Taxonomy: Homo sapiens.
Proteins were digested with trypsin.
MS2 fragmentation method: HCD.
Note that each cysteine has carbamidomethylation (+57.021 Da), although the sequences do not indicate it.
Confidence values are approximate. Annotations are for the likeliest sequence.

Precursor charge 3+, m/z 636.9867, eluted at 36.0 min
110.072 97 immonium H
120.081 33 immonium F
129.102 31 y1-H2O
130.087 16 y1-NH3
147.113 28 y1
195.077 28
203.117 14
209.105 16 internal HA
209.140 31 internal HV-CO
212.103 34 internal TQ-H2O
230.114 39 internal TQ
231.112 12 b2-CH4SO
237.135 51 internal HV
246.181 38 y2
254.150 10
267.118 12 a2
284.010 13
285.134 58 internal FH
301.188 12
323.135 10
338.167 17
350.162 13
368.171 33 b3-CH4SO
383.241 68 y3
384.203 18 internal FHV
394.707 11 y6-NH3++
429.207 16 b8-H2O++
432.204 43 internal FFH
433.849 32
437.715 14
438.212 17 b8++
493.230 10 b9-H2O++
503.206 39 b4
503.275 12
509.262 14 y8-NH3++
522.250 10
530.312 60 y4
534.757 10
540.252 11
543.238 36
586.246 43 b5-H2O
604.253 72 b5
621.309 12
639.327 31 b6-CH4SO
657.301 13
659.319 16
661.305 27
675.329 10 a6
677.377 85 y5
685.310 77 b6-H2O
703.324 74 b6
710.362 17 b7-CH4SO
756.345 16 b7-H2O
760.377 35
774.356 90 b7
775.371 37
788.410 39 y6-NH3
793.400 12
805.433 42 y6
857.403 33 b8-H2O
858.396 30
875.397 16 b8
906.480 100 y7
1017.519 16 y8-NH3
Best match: M[Oxidation]FHATVATQTQFFHVK 0.99
Calculated mass: 1907.9352 Da | Precursor error: +1.6 ppm | Share of listed intensity explained: 79% | Bond coverage: 12 of 15 | Observed mass: 1907.938 Da | Order taken from the database: M1-A4